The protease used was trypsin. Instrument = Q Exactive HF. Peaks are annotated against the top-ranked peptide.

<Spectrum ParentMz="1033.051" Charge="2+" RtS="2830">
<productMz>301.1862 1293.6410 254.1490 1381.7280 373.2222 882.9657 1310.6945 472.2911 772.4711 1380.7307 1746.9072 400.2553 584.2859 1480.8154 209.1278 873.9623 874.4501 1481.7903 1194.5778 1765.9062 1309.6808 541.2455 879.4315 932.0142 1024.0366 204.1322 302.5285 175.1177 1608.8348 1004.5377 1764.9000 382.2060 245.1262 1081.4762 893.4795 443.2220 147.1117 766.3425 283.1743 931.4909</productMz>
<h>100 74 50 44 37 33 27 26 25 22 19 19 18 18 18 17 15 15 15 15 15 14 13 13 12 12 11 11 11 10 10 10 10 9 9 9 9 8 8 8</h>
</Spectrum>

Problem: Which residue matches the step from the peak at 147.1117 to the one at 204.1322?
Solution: Observed difference: 57.0205. Matching residue: glycine (G). Residue mass: 57.0215.

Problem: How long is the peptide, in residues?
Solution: A total of 19 residues.

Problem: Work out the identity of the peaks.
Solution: 147.1117 y1, 204.1322 y2, 245.1262 internal-PF, 254.1490 internal-VPG, 283.1743 y3-H2O, 301.1862 y3, 373.2222 internal-PFK, 400.2553 y4, 443.2220 b4, 472.2911 internal-VPFK, 541.2455 b10^2, 766.3425 b7, 772.4711 y7, 873.9623 b16-H2O^2, 874.4501 b16-NH3^2, 879.4315 b8, 882.9657 b16^2, 931.4909 b17^2, 1024.0366 precursor-H2O^2, 1081.4762 b10, 1194.5778 b11, 1293.6410 b12, 1746.9072 b16-H2O, 1764.9000 b16, 1765.9062 b16 13C

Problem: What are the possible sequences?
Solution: KAQDEGHLSDIVPFKVPGK
Certainty: 90%
Not ruled out: -

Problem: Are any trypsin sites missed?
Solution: n = 2; after K1 and K15.